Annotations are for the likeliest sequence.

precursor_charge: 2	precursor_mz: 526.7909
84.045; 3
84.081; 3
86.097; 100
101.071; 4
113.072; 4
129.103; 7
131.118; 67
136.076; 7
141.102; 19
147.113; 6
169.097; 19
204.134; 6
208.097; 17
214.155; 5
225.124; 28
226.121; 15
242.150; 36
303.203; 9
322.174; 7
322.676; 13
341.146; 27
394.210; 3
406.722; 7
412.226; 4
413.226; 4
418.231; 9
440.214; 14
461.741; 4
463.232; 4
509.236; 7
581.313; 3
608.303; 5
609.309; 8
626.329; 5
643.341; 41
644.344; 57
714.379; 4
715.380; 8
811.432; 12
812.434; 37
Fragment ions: 84.05: Q-NH3 immonium, 84.08: K-NH3 immonium, 86.10: L/I immonium, 101.07: Q immonium, 129.10: y1-H2O, 141.10: PA-CO internal, 147.11: y1, 169.10: PA internal, 204.13: y2, 214.16: a2, 225.12: b2-NH3, 242.15: b2, 303.20: y3, 322.17: y6++, 341.15: PQD internal, 394.21: QPAP internal, 418.23: y4, 440.21: PQDV internal, 509.24: PAPQD internal, 608.30: PAPQDV internal, 643.34: y6, 714.38: y7, 811.43: y8
First choice: LQPAPQDVGK
How sure: 0.99
Molecular formula: C46H77N13O15
Monoisotopic mass: 1051.5662 Da
Mass error: +1.0 ppm
Intensity explained: 59%
Bonds covered: 7 of 9
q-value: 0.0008
Termini: one end was not made by the enzyme
Stretches of unproven order: L1-Q2, P5-Q6

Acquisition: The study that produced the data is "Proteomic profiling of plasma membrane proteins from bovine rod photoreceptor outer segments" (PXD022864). Species listed for the study: Bos taurus and Mus musculus. For digestion, trypsin was used. Instrument: Q Exactive HF, HCD.